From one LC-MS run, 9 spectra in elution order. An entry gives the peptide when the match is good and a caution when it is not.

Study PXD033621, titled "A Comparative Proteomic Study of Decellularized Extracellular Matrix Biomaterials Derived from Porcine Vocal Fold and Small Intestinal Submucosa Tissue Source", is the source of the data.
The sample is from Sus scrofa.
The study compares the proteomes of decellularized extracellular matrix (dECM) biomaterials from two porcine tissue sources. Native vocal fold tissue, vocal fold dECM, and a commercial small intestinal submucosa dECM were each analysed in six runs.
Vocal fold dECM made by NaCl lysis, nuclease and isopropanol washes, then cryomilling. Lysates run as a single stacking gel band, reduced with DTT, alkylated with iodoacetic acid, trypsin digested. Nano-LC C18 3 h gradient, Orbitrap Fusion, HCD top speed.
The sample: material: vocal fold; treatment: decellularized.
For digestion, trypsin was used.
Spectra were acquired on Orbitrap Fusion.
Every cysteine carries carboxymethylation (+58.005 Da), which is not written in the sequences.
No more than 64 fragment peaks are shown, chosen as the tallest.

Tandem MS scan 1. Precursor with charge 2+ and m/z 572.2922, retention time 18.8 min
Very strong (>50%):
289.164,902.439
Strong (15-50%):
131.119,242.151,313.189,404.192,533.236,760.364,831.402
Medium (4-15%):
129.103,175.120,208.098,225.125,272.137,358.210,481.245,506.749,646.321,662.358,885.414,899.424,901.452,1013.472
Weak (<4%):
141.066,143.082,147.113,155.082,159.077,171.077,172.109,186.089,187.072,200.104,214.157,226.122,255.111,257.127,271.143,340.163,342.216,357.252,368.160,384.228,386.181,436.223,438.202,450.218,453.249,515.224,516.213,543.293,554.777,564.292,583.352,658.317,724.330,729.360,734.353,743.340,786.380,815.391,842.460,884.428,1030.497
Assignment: IQAANIEN(+0.98)NR (prob. 99%)
Observed mass: 1142.570 Da
Fragment assignments: [(289.164, "y2"), (902.439, "y8"), (242.151, "b2"), (831.402, "y7"), (533.236, "y4"), (404.192, "y3"), (760.364, "y6"), (313.189, "b3"), (225.125, "b2-NH3"), (506.749, "y9-H2O^2+"), (646.321, "y5"), (1013.472, "y9-NH3"), (175.120, "y1"), (481.245, "b5-NH3"), (272.137, "y2-NH3"), (885.414, "y8-NH3"), (386.181, "y3-H2O"), (515.224, "y4-H2O"), (200.104, "QA internal"), (1030.497, "y9"), (271.143, "QAA internal"), (743.340, "y6-NH3"), (257.127, "AAN internal"), (214.157, "a2"), (516.213, "y4-NH3"), (384.228, "b4"), (884.428, "y8-H2O"), (143.082, "AA internal"), (186.089, "AN internal"), (172.109, "QA-CO internal")]

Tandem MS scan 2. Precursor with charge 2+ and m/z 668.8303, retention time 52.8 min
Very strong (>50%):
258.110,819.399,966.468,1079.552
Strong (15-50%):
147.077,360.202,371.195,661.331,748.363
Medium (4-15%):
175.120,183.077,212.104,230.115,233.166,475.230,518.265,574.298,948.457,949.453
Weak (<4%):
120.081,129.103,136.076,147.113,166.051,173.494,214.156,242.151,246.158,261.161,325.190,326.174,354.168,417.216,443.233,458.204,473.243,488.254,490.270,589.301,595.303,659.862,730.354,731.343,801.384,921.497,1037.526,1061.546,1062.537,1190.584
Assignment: EGAIFTT(+27.99)WVER (prob. 30%)
Observed mass: 1335.646 Da
Fragment assignments: [(966.468, "y7"), (258.110, "b3"), (819.399, "y6"), (1079.552, "y8"), (748.363, "b7"), (371.195, "b4"), (230.115, "a3"), (475.230, "y7-NH3^2+"), (518.265, "b5"), (175.120, "y1"), (233.166, "IF-CO internal"), (949.453, "y7-NH3"), (948.457, "y7-H2O"), (120.081, "imm. F"), (261.161, "IF internal"), (1190.584, "y10-NH3"), (801.384, "y6-H2O"), (490.270, "a5"), (1062.537, "y8-NH3"), (730.354, "b7-H2O"), (589.301, "y4"), (595.303, "y10-H2O^2+"), (1061.546, "y8-H2O"), (242.151, "GAI internal")]

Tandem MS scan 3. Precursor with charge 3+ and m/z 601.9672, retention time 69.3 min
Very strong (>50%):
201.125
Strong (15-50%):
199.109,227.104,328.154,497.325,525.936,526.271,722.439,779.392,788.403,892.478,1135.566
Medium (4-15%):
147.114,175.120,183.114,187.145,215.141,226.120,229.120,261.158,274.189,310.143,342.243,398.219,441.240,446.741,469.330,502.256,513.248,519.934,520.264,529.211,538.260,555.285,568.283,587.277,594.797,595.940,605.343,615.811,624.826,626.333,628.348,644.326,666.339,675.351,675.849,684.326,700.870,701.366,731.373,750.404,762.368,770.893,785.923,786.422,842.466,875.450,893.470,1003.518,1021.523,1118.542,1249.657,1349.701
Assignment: DLPETLNELH(+15.99)LDHNK (prob. 75%)
Observed mass: 1802.880 Da
Fragment assignments: [(201.125, "a2"), (779.392, "y6"), (1135.566, "y9"), (199.109, "PE-CO internal"), (227.104, "PE internal"), (788.403, "y13^2+"), (526.271, "y13^3+ iso1"), (328.154, "PET internal"), (892.478, "y7"), (525.936, "y13^3+"), (187.145, "TL-CO internal"), (398.219, "y3"), (762.368, "y6-NH3"), (1021.523, "y8"), (229.120, "b2"), (261.158, "y2"), (568.283, "y9^2+"), (626.333, "y5"), (502.256, "y8-H2O^2+"), (684.326, "PETLNE internal"), (675.849, "y11^2+ iso1"), (555.285, "PETLN internal"), (675.351, "y11^2+"), (1349.701, "y11"), (310.143, "PET-H2O internal"), (441.240, "LPET internal"), (1118.542, "y9-NH3"), (446.741, "y7^2+"), (147.114, "y1"), (513.248, "y4"), (731.373, "y12-NH3^2+"), (875.450, "y7-NH3"), (538.260, "b5-H2O"), (666.339, "y11-H2O^2+"), (1003.518, "y8-H2O"), (215.141, "TL internal"), (624.826, "y10^2+"), (615.811, "y10-H2O^2+")]

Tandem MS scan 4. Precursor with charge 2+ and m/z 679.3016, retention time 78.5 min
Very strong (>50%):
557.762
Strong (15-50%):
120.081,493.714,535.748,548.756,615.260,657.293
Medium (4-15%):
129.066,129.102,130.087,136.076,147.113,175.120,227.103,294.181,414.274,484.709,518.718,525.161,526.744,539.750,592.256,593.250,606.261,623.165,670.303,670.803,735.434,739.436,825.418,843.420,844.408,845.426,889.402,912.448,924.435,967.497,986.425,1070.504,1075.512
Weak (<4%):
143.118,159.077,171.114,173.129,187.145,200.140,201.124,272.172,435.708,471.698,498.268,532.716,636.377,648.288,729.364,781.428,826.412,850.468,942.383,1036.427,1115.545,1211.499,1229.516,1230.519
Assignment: GADPEDVITGAFK + a calcium ion in place of two protons (+37.947 Da) (site open) (prob. 90%)
Observed mass: 1356.589 Da
Fragment assignments: [(557.762, "y10^2+"), (548.756, "y10-H2O^2+"), (615.260, "y11^2+"), (120.081, "imm. F"), (129.102, "y1-H2O"), (670.803, "prec-H2O^2+ iso1"), (670.303, "prec-H2O^2+"), (147.113, "y1"), (606.261, "y11-H2O^2+"), (623.165, "b6"), (130.087, "y1-NH3"), (735.434, "y7"), (294.181, "y2"), (129.066, "b2"), (1230.519, "y11 iso1"), (1211.499, "b12"), (159.077, "TG internal"), (636.377, "y6"), (850.468, "y8"), (1229.516, "y11")]

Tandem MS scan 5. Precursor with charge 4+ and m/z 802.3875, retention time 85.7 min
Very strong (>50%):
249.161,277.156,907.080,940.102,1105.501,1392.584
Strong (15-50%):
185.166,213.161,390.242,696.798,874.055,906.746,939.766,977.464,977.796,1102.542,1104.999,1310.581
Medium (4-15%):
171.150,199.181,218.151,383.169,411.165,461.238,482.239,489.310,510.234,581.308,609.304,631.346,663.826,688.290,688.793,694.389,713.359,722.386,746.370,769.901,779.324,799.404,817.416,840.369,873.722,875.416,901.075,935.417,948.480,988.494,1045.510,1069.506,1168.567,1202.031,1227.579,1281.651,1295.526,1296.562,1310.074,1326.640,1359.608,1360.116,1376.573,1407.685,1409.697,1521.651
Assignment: YLIVVTDGHP(+15.99)LEGYKEP(+15.99)CGGLEDAVNEAK (prob. 30%)
Observed mass: 3205.521 Da
Fragment assignments: [(249.161, "a2"), (277.156, "b2"), (1105.501, "y20^2+ iso1"), (907.080, "y25^3+ iso1"), (940.102, "y26^3+ iso1"), (977.796, "y27^3+ iso1"), (1104.999, "y20^2+"), (874.055, "y24^3+ iso1"), (906.746, "y25^3+"), (390.242, "b3"), (185.166, "IV-CO internal"), (939.766, "y26^3+"), (1102.542, "y11"), (1310.581, "y24^2+ iso1"), (977.464, "y27^3+"), (213.161, "IV internal"), (875.416, "y8"), (631.346, "y6"), (873.722, "y24^3+"), (1360.116, "y25^2+ iso1"), (746.370, "y7"), (461.238, "y4"), (688.793, "y13^2+"), (218.151, "y2"), (1310.074, "y24^2+"), (1045.510, "y10"), (1202.031, "y22^2+"), (489.310, "b4"), (411.165, "TDGH internal"), (1359.608, "y25^2+"), (1069.506, "prec^3+"), (988.494, "y9"), (1376.573, "y13")]

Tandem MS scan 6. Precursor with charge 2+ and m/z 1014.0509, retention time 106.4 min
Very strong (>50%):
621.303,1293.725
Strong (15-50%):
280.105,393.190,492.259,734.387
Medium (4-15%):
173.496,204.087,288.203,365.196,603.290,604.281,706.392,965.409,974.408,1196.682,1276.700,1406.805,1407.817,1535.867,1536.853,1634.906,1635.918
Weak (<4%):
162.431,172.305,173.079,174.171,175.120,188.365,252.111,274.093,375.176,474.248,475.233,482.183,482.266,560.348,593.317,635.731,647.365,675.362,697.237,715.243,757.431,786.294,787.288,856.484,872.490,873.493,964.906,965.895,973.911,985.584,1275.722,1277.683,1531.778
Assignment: (+27.99)-NHLVEIPPNLPSSLAELR (prob. 90%)
Observed mass: 2026.087 Da
Fragment assignments: [(1293.725, "y12"), (621.303, "b5"), (280.105, "b2"), (393.190, "b3"), (492.259, "b4"), (734.387, "b6"), (1535.867, "y14"), (1635.918, "y15 iso1"), (1196.682, "y11"), (1407.817, "y13 iso1"), (1276.700, "y12-NH3"), (1634.906, "y15"), (706.392, "a6"), (604.281, "b5-NH3"), (1406.805, "y13"), (365.196, "a3"), (603.290, "b5-H2O"), (288.203, "y2"), (872.490, "y8"), (985.584, "y9"), (175.120, "y1"), (757.431, "y7-H2O"), (252.111, "a2"), (1275.722, "y12-H2O"), (475.233, "b4-NH3"), (647.365, "y12^2+"), (474.248, "b4-H2O"), (375.176, "b3-H2O")]

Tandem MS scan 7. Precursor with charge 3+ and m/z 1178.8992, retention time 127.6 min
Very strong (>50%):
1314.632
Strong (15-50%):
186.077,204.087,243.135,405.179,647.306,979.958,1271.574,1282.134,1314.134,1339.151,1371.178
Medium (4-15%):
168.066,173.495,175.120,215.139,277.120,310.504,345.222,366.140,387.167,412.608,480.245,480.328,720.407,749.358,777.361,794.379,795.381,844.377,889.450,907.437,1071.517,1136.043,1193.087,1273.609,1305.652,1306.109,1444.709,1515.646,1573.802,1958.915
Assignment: IEFEQFLPM(+15.99)LQAISN(+0.98)NKDQGSYEDFVEGLR (prob. 45%); IEFEQFLPM(+15.99)LQ(+0.98)AISNNKDQGSYEDFVEGLR (prob. 15%); IEFEQFLPM(+15.99)LQAISNNKDQ(+0.98)GSYEDFVEGLR (prob. 10%); IEFEQFLPM(+15.99)LQAISNN(+0.98)KDQGSYEDFVEGLR (prob. 10%)
Positional isomers that this scan does not fully resolve.
Observed mass: 3533.676 Da
Fragment assignments under the best match: [(1314.632, "y23^2+"), (1371.178, "y24^2+"), (1271.574, "y11"), (979.958, "y17^2+"), (243.135, "b2"), (647.306, "b5"), (405.179, "FEQ internal"), (720.407, "y6"), (1444.709, "y25^2+"), (794.379, "b6"), (889.450, "b7-H2O"), (1958.915, "y17"), (345.222, "y3"), (215.139, "a2"), (387.167, "FEQ-H2O internal"), (1306.109, "y23-NH3^2+"), (1136.043, "y20^2+"), (777.361, "b6-NH3"), (277.120, "EF internal"), (175.120, "y1")]

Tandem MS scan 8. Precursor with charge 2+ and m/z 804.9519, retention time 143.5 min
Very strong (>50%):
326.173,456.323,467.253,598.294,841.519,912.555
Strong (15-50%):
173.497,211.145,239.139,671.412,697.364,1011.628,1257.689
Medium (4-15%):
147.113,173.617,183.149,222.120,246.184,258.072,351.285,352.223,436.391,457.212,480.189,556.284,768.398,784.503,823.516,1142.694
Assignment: (+27.99)-IPLDMVAGLNTPLVK (prob. 90%)
Observed mass: 1607.889 Da
Fragment assignments: [(467.253, "b4"), (326.173, "PLD internal"), (912.555, "y9"), (841.519, "y8"), (456.323, "y4"), (598.294, "b5"), (1011.628, "y10"), (1257.689, "y12"), (697.364, "b6"), (671.412, "y6"), (211.145, "a2"), (239.139, "b2"), (457.212, "PLDM internal"), (784.503, "y7"), (147.113, "y1"), (556.284, "PLDMV internal"), (768.398, "b7"), (246.184, "y2"), (823.516, "y8-H2O"), (352.223, "b3")]

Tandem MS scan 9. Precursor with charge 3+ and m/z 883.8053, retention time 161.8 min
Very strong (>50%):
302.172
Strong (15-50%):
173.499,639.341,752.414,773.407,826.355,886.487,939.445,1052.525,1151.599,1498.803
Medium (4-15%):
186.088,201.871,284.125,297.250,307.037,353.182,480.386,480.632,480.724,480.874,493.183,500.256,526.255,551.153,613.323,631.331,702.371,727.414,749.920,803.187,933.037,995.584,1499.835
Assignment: NADPGELELIVPSPAFILTAES(+27.99)LPK (prob. 25%); NADPGELELIVPSPAFILT(+27.99)AESLPK (prob. 10%)
Positional isomers that this scan does not fully resolve.
Observed mass: 2648.394 Da
Fragment assignments under the best match: [(1151.599, "b11"), (1052.525, "b10"), (939.445, "b9"), (639.341, "PGELEL internal"), (773.407, "y7"), (826.355, "b8"), (886.487, "y8"), (1498.803, "y14"), (526.255, "PGELE internal"), (353.182, "PSPA internal"), (284.125, "ADP internal"), (749.920, "y14^2+"), (186.088, "b2"), (500.256, "PSPAF internal")]